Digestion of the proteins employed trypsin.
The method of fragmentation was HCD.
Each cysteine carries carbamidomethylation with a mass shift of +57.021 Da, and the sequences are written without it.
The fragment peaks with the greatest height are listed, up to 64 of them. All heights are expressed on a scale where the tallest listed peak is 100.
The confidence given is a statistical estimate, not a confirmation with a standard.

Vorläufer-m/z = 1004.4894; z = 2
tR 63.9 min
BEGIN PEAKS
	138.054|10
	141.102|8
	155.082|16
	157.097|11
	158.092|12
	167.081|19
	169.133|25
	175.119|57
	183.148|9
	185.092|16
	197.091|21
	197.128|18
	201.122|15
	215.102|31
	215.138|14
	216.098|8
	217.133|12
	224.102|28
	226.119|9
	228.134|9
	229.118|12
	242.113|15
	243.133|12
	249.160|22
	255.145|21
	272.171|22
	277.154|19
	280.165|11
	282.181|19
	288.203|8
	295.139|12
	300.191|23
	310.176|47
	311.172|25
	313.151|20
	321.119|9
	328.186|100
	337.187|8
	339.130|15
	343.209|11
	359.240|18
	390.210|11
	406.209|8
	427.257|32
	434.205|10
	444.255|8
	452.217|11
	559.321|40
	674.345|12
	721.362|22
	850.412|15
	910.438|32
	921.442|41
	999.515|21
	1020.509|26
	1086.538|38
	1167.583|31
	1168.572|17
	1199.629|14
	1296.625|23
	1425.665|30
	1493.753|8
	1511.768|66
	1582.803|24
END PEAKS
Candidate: LDGPSLEEFVAENYTAPR
Posterior probability: 99%
Modifications: none | Calculated monoisotopic mass: 2006.9585 Da | Mass error: +2.8 ppm | Explained intensity: 30% | Observed mass: 2006.964 Da | Order not shown by the fragments: L1-D2, G3-L6, N13-Y14
What each peak is: 175.119 [y1], 272.171 [y2], 343.209 [y3], 444.255 [y4], 721.362 [y6], 850.412 [y7], 921.442 [y8], 1020.509 [y9], 1167.583 [y10], 1296.625 [y11], 1425.665 [y12], 229.118 [b2], 158.092 [y1-NH3], 255.145 [y2-NH3], 452.217 [b5-H2O], 201.122 [a2], 224.102 [internal GPS-H2O], 242.113 [internal GPS]